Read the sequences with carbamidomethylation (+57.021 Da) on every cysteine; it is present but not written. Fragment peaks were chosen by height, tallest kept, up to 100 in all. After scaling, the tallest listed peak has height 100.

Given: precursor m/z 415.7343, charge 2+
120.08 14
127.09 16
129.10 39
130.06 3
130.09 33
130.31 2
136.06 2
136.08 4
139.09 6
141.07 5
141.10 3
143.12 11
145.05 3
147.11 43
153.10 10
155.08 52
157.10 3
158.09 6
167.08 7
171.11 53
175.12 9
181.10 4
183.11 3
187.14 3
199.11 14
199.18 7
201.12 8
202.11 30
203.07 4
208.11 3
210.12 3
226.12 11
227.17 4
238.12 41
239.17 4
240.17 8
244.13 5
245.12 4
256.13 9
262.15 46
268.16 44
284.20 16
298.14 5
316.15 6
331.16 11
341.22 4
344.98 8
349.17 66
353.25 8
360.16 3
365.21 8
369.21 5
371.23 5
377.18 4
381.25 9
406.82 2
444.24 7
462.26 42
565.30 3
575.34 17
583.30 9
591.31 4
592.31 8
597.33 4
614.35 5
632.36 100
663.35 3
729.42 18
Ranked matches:
1. TPGLLSDK	almost certain, 99%
Mods: none | Chemical formula: C36H63N9O13 | Calculated mass: 829.4545 Da | Mass error: -0.6 ppm | Matched intensity: 75% | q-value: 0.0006 | From protein: VWFA domain-containing protein (PROFUN_06232, A0A2P6NE45) | Species: Planoprotostelium fungivorum
Labelled peaks:
127.09 → internal-PG-CO
129.10 → y1-H2O
130.09 → y1-NH3
147.11 → y1
155.08 → internal-PG
171.11 → a2
181.10 → b2-H2O
183.11 → internal-LS-H2O
199.11 → b2
199.18 → internal-LL-CO
201.12 → internal-LS
203.07 → internal-SD
227.17 → internal-LL
238.12 → b3-H2O
244.13 → y2-H2O
245.12 → y2-NH3
256.13 → b3
268.16 → internal-PGL
284.20 → internal-GLL
298.14 → internal-LSD-H2O
316.15 → internal-LSD
331.16 → y3-H2O
341.22 → a4
349.17 → y3
365.21 → y7²⁺
369.21 → b4
371.23 → internal-GLLS
381.25 → internal-PGLL
444.24 → y4-H2O
462.26 → y4
575.34 → y5
583.30 → internal-PGLLSD
614.35 → y6-H2O
632.36 → y6
729.42 → y7

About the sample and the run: Species listed for the study: Lodderomyces parapsilosis and Planoprotostelium fungivorum. Sample details: material: amoeba trophozoite cytoplasmic granules; medium: 2 mM phosphate buffer with Candida parapsilosis as food; extract: 2% acetic acid extract of membrane pellet, 10 kDa concentrated. Digested with trypsin. Acquisition instrument: Q Exactive HF.